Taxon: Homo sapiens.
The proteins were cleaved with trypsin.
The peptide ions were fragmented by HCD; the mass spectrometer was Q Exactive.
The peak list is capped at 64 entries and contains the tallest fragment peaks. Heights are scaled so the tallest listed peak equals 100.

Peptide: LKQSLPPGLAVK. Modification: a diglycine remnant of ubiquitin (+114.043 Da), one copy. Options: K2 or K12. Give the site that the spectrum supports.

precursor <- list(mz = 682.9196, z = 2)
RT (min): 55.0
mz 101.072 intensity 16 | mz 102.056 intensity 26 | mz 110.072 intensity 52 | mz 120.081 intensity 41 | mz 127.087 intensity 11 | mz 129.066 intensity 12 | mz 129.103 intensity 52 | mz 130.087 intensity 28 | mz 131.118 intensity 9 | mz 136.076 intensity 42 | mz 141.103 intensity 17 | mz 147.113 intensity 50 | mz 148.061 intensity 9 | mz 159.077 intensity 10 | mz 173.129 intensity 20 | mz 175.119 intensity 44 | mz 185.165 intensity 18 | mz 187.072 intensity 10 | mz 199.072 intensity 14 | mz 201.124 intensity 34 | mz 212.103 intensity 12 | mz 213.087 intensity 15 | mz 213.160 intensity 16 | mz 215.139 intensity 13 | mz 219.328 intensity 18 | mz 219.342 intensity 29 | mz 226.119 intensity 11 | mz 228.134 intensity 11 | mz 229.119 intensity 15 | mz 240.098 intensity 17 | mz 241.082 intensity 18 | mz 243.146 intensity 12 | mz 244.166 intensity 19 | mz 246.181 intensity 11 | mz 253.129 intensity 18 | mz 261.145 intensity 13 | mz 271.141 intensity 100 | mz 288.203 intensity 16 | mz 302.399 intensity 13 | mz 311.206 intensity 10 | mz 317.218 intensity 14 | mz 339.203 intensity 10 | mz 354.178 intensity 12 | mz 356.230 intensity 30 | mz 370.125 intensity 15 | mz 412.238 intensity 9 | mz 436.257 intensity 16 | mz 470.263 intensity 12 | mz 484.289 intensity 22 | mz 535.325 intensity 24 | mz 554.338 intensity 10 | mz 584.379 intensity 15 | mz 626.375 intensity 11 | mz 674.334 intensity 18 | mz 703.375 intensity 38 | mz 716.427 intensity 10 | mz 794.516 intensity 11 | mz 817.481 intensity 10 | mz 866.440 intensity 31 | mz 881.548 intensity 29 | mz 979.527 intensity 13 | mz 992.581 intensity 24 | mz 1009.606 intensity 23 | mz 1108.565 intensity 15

site: K2 | peptide: LK[GG]QSLPPGLAVK. K2 fits y1+ at 147.113, b2+ at 356.230 and y9+ at 881.548; the alternative, K12, fails to.

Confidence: 99%
Ion assignments: 101.072 [imm Q]; 129.103 [y1-H2O+]; 130.087 [y1-NH3+]; 147.113 [y1+]; 246.181 [y2+]; 317.218 [y3+]; 339.203 [b2-NH3+]; 356.230 [b2+]; 436.257 [internal PPGLA]; 484.289 [b3+]; 535.325 [internal PPGLAV]; 584.379 [y6+]; 626.375 [y11++]; 794.516 [y8+]; 881.548 [y9+]; 992.581 [y10-NH3+]; 1009.606 [y10+]